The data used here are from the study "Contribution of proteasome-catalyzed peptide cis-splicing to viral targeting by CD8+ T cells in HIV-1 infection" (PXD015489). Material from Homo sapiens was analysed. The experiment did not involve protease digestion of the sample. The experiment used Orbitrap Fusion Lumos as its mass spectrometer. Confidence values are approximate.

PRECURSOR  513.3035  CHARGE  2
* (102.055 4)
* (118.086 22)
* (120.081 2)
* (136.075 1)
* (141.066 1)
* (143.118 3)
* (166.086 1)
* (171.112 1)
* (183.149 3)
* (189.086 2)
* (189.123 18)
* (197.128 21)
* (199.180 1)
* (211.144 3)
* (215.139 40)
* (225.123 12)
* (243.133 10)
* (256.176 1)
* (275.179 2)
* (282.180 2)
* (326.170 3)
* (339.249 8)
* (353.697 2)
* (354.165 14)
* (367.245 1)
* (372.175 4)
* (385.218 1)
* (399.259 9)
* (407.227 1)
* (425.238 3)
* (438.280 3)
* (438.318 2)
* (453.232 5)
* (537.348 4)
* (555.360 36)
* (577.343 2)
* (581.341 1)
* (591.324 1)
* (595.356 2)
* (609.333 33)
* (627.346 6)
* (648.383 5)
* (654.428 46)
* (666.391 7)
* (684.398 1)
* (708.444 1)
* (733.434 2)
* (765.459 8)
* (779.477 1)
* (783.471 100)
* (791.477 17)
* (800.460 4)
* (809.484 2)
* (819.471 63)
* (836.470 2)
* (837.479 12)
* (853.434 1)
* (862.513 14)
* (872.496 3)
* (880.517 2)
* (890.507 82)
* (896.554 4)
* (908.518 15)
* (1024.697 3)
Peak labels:
ion	m/z
y1	118.09
y2	189.12
y4	399.26
y5	555.36
y6	654.43
y7	783.47
y8	896.55
b2	243.13
b3	372.18
b5	627.35
b7	837.48
b8	908.52
y2-H2O	171.11
y7-H2O	765.46
b2-H2O	225.12
b3-H2O	354.17
b4-H2O	453.23
b5-H2O	609.33
b6-H2O^2+	353.70
b7-H2O	819.47
b8-H2O	890.51
a1	102.06
a2	215.14
a7	809.48
a8	880.52
internal PL-CO	183.15
internal PL	211.14
internal VR	256.18
internal PLA	282.18
internal RPL	367.25
internal EVR	385.22
internal RPLA	438.28
What it could be:
#1 ELEVRPLAV - 0.99
Modifications: none
Chemical formula: C46H80N12O14
Monoisotopic mass: 1024.5917 Da
Explained intensity: 82%
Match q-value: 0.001
Protein match: Laminin subunit alpha-5 (LAMA5, O15230)
Organism: Homo sapiens
Observed mass: 1024.592 Da
Residues whose order the peaks leave open: P6-L7